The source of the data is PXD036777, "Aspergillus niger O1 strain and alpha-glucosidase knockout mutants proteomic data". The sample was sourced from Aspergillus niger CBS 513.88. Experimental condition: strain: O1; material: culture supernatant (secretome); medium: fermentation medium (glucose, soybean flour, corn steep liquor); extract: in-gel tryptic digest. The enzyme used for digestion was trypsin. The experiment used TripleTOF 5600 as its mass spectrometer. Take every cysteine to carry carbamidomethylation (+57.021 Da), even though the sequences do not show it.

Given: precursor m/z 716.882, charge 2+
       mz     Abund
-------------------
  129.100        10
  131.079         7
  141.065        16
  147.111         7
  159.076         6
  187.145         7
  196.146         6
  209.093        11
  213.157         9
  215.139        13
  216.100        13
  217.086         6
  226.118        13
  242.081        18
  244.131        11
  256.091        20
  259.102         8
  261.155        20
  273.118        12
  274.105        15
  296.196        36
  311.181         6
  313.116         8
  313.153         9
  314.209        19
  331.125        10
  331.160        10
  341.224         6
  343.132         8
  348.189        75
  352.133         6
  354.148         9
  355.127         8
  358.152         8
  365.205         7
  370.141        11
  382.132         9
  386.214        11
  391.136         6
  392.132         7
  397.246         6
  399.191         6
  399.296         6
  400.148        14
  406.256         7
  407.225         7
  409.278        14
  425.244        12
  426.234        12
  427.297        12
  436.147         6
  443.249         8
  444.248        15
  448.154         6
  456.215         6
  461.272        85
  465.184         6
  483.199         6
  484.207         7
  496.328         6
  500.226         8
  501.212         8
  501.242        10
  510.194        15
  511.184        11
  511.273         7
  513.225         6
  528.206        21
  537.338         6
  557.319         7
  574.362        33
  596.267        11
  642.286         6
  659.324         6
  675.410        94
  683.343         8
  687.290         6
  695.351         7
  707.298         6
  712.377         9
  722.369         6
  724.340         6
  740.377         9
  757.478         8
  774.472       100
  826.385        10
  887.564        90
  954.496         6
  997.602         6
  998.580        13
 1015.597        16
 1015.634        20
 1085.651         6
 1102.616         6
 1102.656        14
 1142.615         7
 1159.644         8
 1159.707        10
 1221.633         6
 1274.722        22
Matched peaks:
- 774.472: y7
- 675.410: y6
- 887.564: y8
- 461.272: y4
- 348.189: y3
- 296.196: internal IVT-18
- 574.362: y5
- 1274.722: y12
- 528.206: b6-18
- 261.155: y2
- 256.091: b3-18
- 314.209: internal IVT
- 141.065: b2-18
- 1015.597: y9
- 274.105: b3
- 444.248: y4-17
- 400.148: b5-18
- 1102.656: y10
- 216.100: internal SQ
- 215.139: internal TI
- 998.580: y9-17
- 427.297: internal IVTI
- 273.118: internal GSQ
- 244.131: y2-17
- 331.160: y3-17
- 129.100: y1-18
- 331.125: b4
- 740.377: b8-18
- 213.157: internal IV
- 443.249: y4-18
- 1159.644: y11
- 313.116: b4-18
- 147.111: y1
- 1142.615: y11-17
- 131.079: a2
- 187.145: internal TI-28
- 557.319: y5-17
- 997.602: y9-18
- 159.076: b2
- 954.496: b10-18
- 217.086: internal TD
- 659.324: b7
- 1085.651: y10-17
- 341.224: internal QIV
- 642.286: b7-17
Call: GTDGSQIVTILSNK, 99%
Mods: none
Monoisotopic mass: 1431.7569 Da
Bond coverage: 12 of 13
Observed mass: 1431.749 Da